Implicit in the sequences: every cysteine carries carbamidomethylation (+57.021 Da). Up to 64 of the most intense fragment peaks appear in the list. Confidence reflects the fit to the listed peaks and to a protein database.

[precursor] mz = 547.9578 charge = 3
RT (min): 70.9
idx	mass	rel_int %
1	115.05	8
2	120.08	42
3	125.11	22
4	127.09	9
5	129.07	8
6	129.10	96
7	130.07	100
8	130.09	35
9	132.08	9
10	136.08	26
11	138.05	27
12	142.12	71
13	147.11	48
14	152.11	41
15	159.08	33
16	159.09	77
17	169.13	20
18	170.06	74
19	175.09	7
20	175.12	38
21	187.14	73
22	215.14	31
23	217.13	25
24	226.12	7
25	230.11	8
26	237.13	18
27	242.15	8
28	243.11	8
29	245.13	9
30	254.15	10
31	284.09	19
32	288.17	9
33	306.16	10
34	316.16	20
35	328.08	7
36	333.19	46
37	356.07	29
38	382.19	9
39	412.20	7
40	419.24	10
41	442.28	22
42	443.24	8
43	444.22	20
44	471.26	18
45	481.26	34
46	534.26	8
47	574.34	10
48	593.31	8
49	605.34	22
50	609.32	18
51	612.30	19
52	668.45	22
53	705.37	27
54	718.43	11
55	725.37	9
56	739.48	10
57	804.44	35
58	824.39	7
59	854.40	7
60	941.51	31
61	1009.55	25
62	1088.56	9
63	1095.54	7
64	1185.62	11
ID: LTGANPFHVMIQWK (0.99)
Mods: none; Monoisotopic mass: 1640.8497 Da; Precursor mass error: +1.1 ppm; Backbone bonds with an ion: 9 of 13; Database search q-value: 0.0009; Neutral mass: 1640.852 Da; Order taken from the database: L1-T2, G3-N5, I11-Q12
Annotation:
129.10: y1-H2O
159.09: imm W
187.14: a2
147.11: y1
333.19: y2
120.08: imm F
804.44: y6
130.09: y1-NH3
481.26: PFHV internal
941.51: y7
215.14: b2
705.37: y5
316.16: y2-NH3
444.22: y3-NH3
612.30: PFHVM internal
471.26: y7^2+
1185.62: y9
574.34: y4
254.15: b3-H2O
1088.56: y8
382.19: PFH internal
243.11: GAN internal
443.24: y3-H2O
593.31: y9^2+
230.11: TGA internal

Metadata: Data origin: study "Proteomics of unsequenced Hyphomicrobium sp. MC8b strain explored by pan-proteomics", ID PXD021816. Material from Hyphomicrobium sp. MC8b was analysed. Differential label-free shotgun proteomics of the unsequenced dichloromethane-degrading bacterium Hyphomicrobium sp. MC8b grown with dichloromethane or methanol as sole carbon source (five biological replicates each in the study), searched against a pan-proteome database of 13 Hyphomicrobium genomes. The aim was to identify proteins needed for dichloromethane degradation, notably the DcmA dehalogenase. Experimental condition: strain: MC8b; material: cells; medium: mineral minimal medium; time: exponential phase; genome: PRJEB40967. The proteins underwent trypsin digestion. Recorded on Q Exactive HF.